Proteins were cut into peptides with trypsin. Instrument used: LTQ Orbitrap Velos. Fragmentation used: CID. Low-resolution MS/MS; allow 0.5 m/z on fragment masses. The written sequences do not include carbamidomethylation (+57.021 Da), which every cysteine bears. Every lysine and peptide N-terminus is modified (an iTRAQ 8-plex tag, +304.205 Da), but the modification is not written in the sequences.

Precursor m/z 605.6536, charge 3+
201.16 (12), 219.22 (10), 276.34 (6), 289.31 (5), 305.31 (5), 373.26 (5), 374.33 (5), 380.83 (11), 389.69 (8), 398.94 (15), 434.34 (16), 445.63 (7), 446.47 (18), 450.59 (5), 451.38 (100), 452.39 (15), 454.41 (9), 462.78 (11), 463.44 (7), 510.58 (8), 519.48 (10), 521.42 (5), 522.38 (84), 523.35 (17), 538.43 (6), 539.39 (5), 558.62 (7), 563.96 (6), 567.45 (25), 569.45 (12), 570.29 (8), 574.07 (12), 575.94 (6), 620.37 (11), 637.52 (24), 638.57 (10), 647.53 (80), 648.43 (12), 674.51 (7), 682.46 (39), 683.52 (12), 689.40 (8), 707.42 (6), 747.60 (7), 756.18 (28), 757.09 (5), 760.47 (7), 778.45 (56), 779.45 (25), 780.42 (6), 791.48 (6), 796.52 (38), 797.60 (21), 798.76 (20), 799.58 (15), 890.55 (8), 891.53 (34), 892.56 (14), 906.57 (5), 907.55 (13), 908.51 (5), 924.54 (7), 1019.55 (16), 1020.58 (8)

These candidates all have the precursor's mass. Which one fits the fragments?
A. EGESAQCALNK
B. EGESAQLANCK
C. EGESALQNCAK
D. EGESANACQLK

Candidate C, EGESALQNCAK. Count the b and y ions that match: 7 for A, 10 for B, 14 for C and 8 for D.

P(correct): 99%
Peak labels:
b5-H2O²⁺: 380.83
y4²⁺: 398.94
b1: 434.34
b6²⁺: 446.47
y1: 451.38
y1 isotope: 452.39
y5²⁺: 462.78
y6²⁺: 519.48
y2: 522.38
y2 isotope: 523.35
b8²⁺: 567.45
b3: 620.37
b9²⁺: 647.53
y3: 682.46
y3 isotope: 683.52
b4-H2O: 689.40
b4: 707.42
b5-H2O: 760.47
b5: 778.45
y4: 796.52
y4 isotope: 797.60
b6: 891.53
b6 isotope: 892.56
y5-NH3: 907.55
y5-NH3 isotope: 908.51
y5: 924.54
b7: 1019.55